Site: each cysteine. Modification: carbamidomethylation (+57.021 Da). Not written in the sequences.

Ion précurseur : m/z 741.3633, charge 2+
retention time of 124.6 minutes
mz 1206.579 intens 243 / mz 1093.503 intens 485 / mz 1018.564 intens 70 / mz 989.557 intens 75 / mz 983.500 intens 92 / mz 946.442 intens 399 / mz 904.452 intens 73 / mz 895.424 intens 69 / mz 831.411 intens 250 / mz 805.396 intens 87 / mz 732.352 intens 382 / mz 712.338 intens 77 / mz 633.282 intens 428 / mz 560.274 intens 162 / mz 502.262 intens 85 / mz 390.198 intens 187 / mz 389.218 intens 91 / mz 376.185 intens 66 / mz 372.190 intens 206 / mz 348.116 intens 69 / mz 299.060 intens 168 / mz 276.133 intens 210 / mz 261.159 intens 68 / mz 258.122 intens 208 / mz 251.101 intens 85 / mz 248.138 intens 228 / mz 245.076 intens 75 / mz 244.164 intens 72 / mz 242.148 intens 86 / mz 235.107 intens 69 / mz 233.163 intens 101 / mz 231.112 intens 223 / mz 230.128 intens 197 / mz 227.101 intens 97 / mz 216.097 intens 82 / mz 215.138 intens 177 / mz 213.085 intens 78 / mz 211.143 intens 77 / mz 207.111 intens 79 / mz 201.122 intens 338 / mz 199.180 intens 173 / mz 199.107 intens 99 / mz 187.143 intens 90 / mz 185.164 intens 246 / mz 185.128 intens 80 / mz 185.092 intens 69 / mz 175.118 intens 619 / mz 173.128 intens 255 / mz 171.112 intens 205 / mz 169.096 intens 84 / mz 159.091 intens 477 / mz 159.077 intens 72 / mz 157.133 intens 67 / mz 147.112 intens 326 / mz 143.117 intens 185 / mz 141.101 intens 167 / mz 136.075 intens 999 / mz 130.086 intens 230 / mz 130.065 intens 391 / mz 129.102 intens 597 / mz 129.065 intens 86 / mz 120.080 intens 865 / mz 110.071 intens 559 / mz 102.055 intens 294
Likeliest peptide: QFIFDVVNEGGEK
Conf.: fairly confident
Error: -5.2 ppm
Intensity explained: 42%
Bond coverage: 9 of 12
Neutral mass: 1480.712 Da
Residues the ladder does not order: Q1-F2, N8-E9
Peak labels: y1 147.112, y4 390.198, y6 633.282, y7 732.352, y8 831.411, y9 946.442, y10 1093.503, b2 276.133, b3 389.218, b11 1206.579, y1-H2O 129.102, y1-NH3 130.086, b2-H2O 258.122, b3-NH3 372.190, a2 248.138, int IFD 376.185, imm(E) 102.055, imm(F) 120.080

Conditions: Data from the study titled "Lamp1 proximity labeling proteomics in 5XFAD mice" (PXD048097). The sample was taken from Mus musculus. Recorded for this sample: treatment: proximity labeling with Lamp1 bait. Proteins were cut into peptides with trypsin. Spectra were recorded on Q Exactive using HCD fragmentation.